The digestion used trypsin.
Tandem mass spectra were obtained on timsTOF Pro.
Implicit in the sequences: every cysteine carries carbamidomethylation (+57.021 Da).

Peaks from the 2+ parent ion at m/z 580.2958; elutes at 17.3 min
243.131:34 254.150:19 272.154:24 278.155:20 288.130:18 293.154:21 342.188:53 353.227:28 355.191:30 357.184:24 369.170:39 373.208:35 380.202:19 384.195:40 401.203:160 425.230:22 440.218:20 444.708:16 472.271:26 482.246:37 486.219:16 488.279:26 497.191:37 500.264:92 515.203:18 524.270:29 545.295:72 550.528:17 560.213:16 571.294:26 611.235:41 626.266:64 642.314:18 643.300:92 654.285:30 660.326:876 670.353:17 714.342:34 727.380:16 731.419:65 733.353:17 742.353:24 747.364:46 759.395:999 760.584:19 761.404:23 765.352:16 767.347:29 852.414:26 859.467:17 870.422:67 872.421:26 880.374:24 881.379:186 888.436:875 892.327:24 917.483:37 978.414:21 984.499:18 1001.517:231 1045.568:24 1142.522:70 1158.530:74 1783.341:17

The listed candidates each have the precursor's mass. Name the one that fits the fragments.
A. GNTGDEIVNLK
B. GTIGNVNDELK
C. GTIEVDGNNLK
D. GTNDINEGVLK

C, GTIEVDGNNLK. Match counts for b and y ions: 0 for A, 2 for B, 9 for C and 1 for D.

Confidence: confident
Peak labels:
488.279  y4
545.295  y5
660.326  y6
759.395  y7
380.202  y7(2+)
888.436  y8
1001.517  y9
401.203  b4
500.264  b5
642.314  y6-H2O
643.300  y6-NH3
870.422  y8-H2O
984.499  y9-NH3
254.150  b3-H2O
373.208  a4
472.271  a5
571.294  parent-H2O(2+)
243.131  internal IE